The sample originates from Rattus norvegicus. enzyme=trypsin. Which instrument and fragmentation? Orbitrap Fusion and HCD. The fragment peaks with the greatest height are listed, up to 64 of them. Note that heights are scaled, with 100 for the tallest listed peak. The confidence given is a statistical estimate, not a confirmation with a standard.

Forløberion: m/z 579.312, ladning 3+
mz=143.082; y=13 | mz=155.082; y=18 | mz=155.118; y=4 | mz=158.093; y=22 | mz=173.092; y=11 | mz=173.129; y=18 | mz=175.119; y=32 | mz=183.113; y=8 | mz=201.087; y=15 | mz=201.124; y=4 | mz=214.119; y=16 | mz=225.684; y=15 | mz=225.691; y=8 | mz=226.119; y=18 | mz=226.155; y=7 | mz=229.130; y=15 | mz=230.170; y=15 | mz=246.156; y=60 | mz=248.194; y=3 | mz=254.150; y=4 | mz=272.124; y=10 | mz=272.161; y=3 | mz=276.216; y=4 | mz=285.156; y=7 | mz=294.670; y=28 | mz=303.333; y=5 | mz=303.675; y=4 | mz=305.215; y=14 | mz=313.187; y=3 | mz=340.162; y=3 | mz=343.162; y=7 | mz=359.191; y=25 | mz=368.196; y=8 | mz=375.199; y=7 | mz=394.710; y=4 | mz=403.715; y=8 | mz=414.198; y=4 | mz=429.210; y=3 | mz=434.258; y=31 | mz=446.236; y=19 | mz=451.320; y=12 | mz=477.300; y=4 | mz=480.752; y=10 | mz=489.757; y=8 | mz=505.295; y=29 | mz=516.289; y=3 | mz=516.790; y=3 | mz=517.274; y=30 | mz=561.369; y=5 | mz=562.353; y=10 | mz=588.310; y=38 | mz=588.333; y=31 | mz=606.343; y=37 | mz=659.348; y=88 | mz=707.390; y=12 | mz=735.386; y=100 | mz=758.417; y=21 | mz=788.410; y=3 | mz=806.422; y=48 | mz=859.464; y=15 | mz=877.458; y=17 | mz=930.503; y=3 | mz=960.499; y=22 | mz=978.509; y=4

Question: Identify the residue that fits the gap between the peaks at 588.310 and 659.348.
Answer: The residue mass of alanine (A) is 71.037, which matches the gap of 71.038.

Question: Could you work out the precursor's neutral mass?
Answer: 1734.914 Da, obtained as 3 × (m/z − 1.00728).

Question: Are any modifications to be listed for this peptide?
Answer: Yes, a TMTpro tag on the N-terminus.

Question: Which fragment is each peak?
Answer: 175.119: y1, 246.156: y2, 375.199: y3, 446.236: y4, 517.274: y5, 588.310: y6, 659.348: y7, 758.417: y8, 859.464: y9, 930.503: y10, 434.258: b1, 505.295: b2, 606.343: b3, 735.386: b4, 806.422: b5, 877.458: b6, 978.509: b7, 158.093: y1-NH3, 229.130: y2-NH3, 429.210: y4-NH3, 588.333: b3-H2O, 788.410: b5-H2O, 960.499: b7-H2O, 477.300: a2, 707.390: a4, 143.082: internal AA, 155.082: internal AT-H2O, 173.092: internal AT, 173.129: internal TV-CO, 183.113: internal TV-H2O, 201.087: internal EA, 201.124: internal TV, 214.119: internal AAA, 254.150: internal ATV-H2O, 272.124: internal EAA, 272.161: internal ATV, 285.156: internal AAAA, 313.187: internal VAAA, 343.162: internal AAAE, 305.215: whole tag

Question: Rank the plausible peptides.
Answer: [TMTpro]-EATEAATVAAAAEAR
Reliability: 99%

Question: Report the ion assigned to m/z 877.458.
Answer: m/z 877.458 represents b6, namely the first 6 residues (EATEAA), charge 1+.

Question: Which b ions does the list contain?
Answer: b1, b2, b3, b4, b5, b6 and b7.